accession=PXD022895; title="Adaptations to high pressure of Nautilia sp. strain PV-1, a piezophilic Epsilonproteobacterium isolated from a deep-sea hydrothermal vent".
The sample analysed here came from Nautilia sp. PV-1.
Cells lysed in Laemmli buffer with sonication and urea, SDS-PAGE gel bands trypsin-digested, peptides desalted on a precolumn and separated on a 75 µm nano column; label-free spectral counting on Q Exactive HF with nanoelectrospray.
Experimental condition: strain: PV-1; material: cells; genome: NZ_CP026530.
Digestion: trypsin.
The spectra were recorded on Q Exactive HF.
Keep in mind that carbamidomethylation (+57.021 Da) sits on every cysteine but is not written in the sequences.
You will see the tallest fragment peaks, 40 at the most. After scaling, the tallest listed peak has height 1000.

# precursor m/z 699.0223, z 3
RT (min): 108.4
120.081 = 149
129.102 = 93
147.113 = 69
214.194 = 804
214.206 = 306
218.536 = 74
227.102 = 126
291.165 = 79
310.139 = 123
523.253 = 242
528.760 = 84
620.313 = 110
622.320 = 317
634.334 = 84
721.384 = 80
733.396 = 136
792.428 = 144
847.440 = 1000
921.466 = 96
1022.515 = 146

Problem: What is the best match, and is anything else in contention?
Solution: RYNVSLNPETEAVVTMGSK
Conf.: 0.99

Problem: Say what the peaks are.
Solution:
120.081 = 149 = n/a
129.102 = 93 = y1-H2O
147.113 = 69 = y1
214.194 = 804 = n/a
214.206 = 306 = n/a
218.536 = 74 = n/a
227.102 = 126 = PE internal
291.165 = 79 = y3
310.139 = 123 = n/a
523.253 = 242 = y5
528.760 = 84 = b9-NH3^2+
620.313 = 110 = b5
622.320 = 317 = y6
634.334 = 84 = n/a
721.384 = 80 = y7
733.396 = 136 = b6
792.428 = 144 = y8
847.440 = 1000 = b7
921.466 = 96 = y9
1022.515 = 146 = y10